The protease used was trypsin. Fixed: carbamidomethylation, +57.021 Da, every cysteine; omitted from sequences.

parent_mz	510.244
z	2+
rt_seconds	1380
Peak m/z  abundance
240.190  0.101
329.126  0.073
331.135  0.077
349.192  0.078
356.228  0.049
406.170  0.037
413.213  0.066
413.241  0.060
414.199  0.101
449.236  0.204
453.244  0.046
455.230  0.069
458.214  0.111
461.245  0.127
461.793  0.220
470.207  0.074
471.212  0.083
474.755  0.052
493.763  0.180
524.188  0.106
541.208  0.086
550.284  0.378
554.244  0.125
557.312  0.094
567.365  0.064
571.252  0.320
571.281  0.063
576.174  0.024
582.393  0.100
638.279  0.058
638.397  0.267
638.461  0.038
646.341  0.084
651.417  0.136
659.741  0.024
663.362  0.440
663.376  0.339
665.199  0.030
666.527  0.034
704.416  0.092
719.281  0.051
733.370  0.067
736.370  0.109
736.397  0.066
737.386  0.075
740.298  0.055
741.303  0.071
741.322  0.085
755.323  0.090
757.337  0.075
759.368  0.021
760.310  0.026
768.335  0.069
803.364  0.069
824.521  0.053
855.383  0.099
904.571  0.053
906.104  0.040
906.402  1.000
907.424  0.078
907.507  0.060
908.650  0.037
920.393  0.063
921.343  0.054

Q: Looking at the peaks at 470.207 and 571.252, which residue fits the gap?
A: With a residue mass of 101.048, threonine (T) matches the gap of 101.045.

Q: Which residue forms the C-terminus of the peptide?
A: Lysine, K.

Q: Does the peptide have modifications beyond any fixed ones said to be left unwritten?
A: Yes; phosphorylation on Y2.

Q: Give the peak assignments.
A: y4 at 449.236 | y5 at 550.284 | y6 at 663.362 | y7 at 906.402 | b3 at 470.207 | b4 at 571.252 | y6-NH3 at 646.341 | b6-H2O at 768.335 | a2 at 329.126

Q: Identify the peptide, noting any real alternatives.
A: LY[Phospho]LTTNSK
ID confidence: 98%

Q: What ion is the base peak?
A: m/z 906.402 represents y7, namely the last 7 residues (YLTTNSK), charge 1+.